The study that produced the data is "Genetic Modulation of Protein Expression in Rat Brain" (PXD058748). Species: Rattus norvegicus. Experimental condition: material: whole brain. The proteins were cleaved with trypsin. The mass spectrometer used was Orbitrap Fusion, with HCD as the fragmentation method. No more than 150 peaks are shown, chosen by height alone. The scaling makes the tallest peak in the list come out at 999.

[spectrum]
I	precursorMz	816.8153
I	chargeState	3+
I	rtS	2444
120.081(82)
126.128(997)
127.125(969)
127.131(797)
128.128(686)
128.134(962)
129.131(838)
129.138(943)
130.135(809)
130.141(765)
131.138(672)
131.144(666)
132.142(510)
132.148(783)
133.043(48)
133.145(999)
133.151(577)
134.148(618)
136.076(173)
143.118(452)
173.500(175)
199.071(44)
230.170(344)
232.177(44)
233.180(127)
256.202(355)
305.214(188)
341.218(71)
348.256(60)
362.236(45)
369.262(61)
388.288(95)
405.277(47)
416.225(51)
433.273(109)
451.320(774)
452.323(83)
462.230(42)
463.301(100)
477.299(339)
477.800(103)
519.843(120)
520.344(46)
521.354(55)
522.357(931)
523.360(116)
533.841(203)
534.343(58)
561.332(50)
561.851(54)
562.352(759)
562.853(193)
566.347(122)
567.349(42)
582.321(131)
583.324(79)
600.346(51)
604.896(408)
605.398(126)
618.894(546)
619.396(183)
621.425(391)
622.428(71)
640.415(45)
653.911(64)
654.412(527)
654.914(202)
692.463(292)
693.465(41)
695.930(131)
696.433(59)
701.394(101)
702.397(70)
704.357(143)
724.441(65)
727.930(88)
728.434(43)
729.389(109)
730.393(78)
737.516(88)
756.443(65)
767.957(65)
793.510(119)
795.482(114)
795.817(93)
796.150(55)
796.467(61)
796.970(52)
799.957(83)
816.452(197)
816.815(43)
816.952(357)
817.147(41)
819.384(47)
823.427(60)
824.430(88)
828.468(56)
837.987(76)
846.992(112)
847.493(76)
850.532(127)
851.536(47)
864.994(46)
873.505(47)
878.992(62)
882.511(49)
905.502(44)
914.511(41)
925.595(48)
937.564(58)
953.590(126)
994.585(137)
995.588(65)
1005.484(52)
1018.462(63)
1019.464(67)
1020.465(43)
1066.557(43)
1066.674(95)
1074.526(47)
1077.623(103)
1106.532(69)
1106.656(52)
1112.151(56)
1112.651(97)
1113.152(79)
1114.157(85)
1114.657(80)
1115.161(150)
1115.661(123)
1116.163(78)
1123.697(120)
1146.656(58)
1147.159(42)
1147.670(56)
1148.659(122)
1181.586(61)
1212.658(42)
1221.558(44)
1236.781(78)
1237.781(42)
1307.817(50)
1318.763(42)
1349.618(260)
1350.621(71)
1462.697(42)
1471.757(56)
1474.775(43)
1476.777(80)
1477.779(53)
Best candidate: [TMTpro]-K[TMTpro]SEIGIAM[Oxidation]GSGTAVAK[TMTpro] (prob. 0.99)
PTMs: a TMTpro tag on the N-terminus, a TMTpro tag on K1, oxidation on M8 and a TMTpro tag on K16 | Formula: C88[13C]21H189N21[15N]6O32S | Calculated monoisotopic mass: 2447.4239 Da | Intensity explained: 72% | Observed mass: 2447.424 Da
Fragment matches: 126.13 -> reporter; 127.13 -> reporter; 127.13 -> reporter; 128.13 -> reporter; 128.13 -> reporter; 129.13 -> reporter; 129.14 -> reporter; 130.14 -> reporter; 130.14 -> reporter; 131.14 -> reporter; 131.14 -> reporter; 132.14 -> reporter; 132.15 -> reporter; 133.15 -> reporter; 133.15 -> reporter; 134.15 -> reporter; 305.21 -> tag ion; 369.26 -> b1^2; 451.32 -> y1; 452.32 -> y1 13C; 477.30 -> b3^2; 477.80 -> b3^2 13C; 522.36 -> y2; 523.36 -> y2 13C; 533.84 -> b4^2; 534.34 -> b4^2 13C; 562.35 -> b5^2; 562.85 -> b5^2 13C; 618.89 -> b6^2; 619.40 -> b6^2 13C; 621.43 -> y3; 622.43 -> y3 13C; 654.41 -> b7^2; 654.91 -> b7^2 13C; 692.46 -> y4; 693.47 -> y4 13C; 727.93 -> b8^2; 728.43 -> b8^2 13C; 737.52 -> b1; 756.44 -> b9^2; 793.51 -> y5; 795.48 -> p-CH4SO^3; 795.82 -> p-CH4SO^3 13C; 796.15 -> p-CH4SO^3 13C2; 799.96 -> b10^2; 816.82 -> p^3; 817.15 -> p^3 13C; 828.47 -> b11^2; 850.53 -> y6; 851.54 -> y6 13C; 878.99 -> b12^2; 905.50 -> b13-H2O^2; 914.51 -> b13^2; 925.60 -> a3; 937.56 -> y7; 953.59 -> b3; 994.59 -> y8; 995.59 -> y8 13C; 1066.67 -> b4; 1077.62 -> y9-CH4SO; 1123.70 -> b5; 1148.66 -> y10-CH4SO; 1212.66 -> y10; 1236.78 -> b6; 1237.78 -> b6 13C; 1307.82 -> b7; 1318.76 -> y12-CH4SO